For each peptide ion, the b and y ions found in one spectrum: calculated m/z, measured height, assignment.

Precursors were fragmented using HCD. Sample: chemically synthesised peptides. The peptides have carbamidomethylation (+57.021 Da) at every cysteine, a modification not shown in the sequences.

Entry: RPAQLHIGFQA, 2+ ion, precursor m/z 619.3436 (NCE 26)
218.114	20	y2
352.204	20	b6++
408.746	13	b7++
437.256	20	b8++
510.791	40	b9++
535.287	13	y5
566.341	13	b5
574.820	100	b10++
672.346	7	y6
703.400	40	b6
816.484	33	b7
873.505	13	b8
1020.574	20	b9

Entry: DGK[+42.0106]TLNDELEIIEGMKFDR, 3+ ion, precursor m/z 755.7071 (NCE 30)
173.056	3	b2
175.119	16	y1
290.146	3	y2
343.161	100	b3
437.214	10	y3
441.711	2	y7++
444.209	20	b4
498.253	6	y8++
554.795	8	y9++
565.309	9	y4
619.316	3	y10++
675.858	9	y11++
696.350	7	y5
740.379	11	y12++
753.371	36	y6
797.893	23	y13++
854.914	67	y14++
882.414	43	y7
911.456	51	y15++
961.980	93	y16++
995.498	48	y8
1108.582	28	y9
1237.625	31	y10
1350.709	10	y11

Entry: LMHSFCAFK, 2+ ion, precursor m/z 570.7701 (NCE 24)
147.113	9	y1
245.132	3	b2
294.181	3	y2
365.218	1	y3
382.191	12	b3
448.708	100	y7++
469.223	2	b4
514.228	18	y8++
525.249	2	y4
616.291	1	b5
672.317	5	y5
759.349	21	y6
847.359	3	b7
896.408	22	y7
994.427	6	b8
1027.449	2	y8

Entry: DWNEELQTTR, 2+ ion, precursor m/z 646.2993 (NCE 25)
175.119	6	y1
276.167	12	y2
302.114	61	b2
377.214	33	y3
416.156	14	b3
495.746	7	y8++
505.273	40	y4
545.199	13	b4
588.786	4	y9++
618.357	46	y5
674.242	11	b5
747.400	56	y6
787.326	6	b6
876.442	46	y7
915.384	2	b7
990.485	100	y8
1016.432	2	b8

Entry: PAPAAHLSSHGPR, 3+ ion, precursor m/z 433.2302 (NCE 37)
169.097	59	b2
175.119	11	y1
233.630	2	y4++
272.172	8	y2
273.145	6	b6++
329.193	23	y3
337.187	6	b4
408.224	9	b5
445.733	30	y8++
466.252	9	y4
481.252	11	y9++
516.770	11	y10++
553.284	21	y5
565.297	15	y11++
600.815	3	y12++
640.316	100	y6
753.400	91	y7
890.459	26	y8
961.496	19	y9
1032.533	14	y10

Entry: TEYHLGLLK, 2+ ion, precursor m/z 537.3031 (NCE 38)
147.113	100	y1
231.098	30	b2
260.197	36	y2
340.726	17	y6++
422.258	16	y7++
430.302	29	y4
531.220	22	b4
543.386	30	y5
680.445	21	y6
701.325	35	b6
814.409	22	b7
843.509	20	y7
927.493	7	b8

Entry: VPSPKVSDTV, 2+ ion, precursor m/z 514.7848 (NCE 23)
118.086	6	y1
197.128	12	b2
219.134	5	y2
284.160	6	b3
373.208	1	y7++
416.724	4	y8++
456.245	18	b9++
465.251	100	y9++
608.377	1	b6
745.409	14	y7
810.436	6	b8
832.441	23	y8
911.483	11	b9
929.494	11	y9